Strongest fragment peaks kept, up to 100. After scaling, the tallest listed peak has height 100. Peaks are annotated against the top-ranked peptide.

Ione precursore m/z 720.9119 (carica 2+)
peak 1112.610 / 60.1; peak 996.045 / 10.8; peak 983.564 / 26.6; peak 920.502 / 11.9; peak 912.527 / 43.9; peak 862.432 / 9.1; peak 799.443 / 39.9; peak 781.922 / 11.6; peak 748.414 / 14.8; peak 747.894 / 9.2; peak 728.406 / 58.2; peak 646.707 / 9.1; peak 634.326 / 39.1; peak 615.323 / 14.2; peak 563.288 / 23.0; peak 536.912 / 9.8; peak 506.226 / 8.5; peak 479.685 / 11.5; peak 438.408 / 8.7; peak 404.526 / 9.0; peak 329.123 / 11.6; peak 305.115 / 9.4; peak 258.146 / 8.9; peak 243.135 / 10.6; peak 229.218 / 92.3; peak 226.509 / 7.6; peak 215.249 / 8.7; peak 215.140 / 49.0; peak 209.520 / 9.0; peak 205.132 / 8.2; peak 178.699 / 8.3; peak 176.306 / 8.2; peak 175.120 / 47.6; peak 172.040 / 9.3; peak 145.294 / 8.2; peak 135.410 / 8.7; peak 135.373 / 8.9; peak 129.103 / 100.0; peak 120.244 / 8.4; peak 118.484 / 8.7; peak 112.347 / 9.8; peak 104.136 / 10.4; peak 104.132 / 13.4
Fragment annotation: [(175.120, "y_1 +R"), (615.323, "y_6"), (728.406, "y_7 +L"), (799.443, "y_8 +A"), (912.527, "y_9 +L"), (983.564, "y_10 +A"), (1112.610, "y_11 +E")]
ID: TVKEALALANGTPR
Confidence in the match: 0.99
Other contenders: nothing close
Modifications: none
Molecular formula: C62H109N19O20
Matched intensity: 32%
Backbone bonds with an ion: 7 of 13
From protein: Aldehyde dehydrogenase family 16 member A1 (Aldh16a1, Q571I9)
Precursor neutral mass: 1439.809 Da
Stretches of unproven order: T1-K3, A9-P13

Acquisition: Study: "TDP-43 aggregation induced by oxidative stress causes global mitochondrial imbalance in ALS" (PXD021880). Organism(s): Mus musculus. Enzyme: trypsin. Instrument used: Q Exactive HF. Processing: isotope clusters collapsed and converted to charge 1; other peaks left as measured.